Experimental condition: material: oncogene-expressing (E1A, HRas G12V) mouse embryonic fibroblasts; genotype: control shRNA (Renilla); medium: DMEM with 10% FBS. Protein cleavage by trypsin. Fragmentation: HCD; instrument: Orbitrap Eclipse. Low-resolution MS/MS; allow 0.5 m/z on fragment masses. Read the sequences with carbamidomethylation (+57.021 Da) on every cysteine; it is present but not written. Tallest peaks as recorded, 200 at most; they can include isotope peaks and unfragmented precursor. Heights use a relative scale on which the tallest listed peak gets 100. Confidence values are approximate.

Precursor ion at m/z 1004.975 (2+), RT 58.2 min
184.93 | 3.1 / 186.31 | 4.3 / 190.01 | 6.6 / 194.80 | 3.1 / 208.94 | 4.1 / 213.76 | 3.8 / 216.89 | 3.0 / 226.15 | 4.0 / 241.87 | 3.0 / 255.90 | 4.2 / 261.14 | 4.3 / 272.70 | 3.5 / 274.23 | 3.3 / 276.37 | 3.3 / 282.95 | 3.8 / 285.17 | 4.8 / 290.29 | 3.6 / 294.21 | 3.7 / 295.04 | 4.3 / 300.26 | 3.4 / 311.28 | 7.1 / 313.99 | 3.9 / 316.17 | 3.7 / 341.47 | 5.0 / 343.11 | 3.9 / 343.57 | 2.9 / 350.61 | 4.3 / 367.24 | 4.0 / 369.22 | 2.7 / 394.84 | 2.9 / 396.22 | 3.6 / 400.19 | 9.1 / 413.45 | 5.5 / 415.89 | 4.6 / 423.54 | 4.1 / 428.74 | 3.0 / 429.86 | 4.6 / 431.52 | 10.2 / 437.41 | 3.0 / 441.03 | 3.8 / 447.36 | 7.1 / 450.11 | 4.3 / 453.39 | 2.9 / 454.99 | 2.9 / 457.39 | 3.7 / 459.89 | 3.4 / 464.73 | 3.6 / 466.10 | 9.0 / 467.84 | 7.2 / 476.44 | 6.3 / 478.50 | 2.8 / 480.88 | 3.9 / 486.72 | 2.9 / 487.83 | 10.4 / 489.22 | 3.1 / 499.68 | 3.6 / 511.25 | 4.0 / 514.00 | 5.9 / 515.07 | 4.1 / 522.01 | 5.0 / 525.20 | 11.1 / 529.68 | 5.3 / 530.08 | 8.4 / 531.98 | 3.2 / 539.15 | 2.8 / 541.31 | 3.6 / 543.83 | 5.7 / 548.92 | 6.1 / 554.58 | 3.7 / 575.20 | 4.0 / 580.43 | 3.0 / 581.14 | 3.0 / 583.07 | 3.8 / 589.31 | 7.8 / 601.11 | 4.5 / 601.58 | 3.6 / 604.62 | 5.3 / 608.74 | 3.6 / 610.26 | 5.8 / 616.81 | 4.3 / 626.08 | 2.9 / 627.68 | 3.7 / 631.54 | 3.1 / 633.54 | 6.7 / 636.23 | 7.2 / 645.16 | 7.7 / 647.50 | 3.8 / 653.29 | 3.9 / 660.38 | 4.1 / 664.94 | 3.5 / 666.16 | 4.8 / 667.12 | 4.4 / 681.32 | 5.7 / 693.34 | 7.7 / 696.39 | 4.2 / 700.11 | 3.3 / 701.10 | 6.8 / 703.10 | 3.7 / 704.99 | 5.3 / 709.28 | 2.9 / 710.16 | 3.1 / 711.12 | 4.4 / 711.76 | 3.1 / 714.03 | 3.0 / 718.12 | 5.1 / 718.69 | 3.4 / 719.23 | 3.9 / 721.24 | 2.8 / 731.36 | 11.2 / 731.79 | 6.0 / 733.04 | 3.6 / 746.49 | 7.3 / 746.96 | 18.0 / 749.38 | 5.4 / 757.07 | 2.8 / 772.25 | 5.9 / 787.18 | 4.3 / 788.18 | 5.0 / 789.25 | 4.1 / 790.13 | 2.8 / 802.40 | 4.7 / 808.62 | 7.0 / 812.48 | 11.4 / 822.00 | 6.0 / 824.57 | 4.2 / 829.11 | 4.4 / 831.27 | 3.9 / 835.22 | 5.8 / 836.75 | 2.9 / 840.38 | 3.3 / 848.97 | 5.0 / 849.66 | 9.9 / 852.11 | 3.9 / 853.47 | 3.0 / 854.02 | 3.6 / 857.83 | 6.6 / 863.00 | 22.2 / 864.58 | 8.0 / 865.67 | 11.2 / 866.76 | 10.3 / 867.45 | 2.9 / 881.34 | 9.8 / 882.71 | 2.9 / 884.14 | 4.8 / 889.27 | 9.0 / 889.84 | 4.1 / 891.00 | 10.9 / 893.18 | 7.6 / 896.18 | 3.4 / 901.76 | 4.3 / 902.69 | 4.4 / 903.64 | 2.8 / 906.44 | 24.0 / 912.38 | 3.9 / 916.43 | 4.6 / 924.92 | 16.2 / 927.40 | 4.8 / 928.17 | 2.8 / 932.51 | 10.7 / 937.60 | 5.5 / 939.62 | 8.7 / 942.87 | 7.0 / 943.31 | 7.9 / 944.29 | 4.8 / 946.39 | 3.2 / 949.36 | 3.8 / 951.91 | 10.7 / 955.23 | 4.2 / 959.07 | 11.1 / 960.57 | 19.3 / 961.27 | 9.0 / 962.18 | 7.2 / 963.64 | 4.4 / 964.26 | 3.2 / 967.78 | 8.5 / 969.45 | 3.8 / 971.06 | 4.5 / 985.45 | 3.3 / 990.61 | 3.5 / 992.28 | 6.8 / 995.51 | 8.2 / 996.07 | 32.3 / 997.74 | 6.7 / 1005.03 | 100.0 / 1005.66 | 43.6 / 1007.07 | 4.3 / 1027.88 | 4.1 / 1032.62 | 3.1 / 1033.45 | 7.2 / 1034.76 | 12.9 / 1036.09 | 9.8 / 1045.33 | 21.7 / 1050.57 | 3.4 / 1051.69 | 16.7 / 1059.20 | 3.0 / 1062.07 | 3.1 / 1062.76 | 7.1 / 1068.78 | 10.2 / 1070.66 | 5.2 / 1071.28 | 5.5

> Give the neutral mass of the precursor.
Neutral mass = 2 × (m/z − 1.00728) = 2007.935 Da.

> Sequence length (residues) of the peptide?
17 residues.

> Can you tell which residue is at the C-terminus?
Lysine (K)

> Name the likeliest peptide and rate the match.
{"VNESSHYDLAFTDVHFK": "95%"}

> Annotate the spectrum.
{"186.31": "a2", "294.21": "y2", "431.52": "y3", "746.49": "y6", "746.96": "y12^2+", "932.51": "b8", "996.07": "p-H2O^2+"}

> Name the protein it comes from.
Tripeptidyl-peptidase 2 (Tpp2, Q64514), residues 639 to 655.

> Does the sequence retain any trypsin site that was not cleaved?
It has none.

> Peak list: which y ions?
y2, y3, y6 and y12.

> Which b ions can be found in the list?
b8.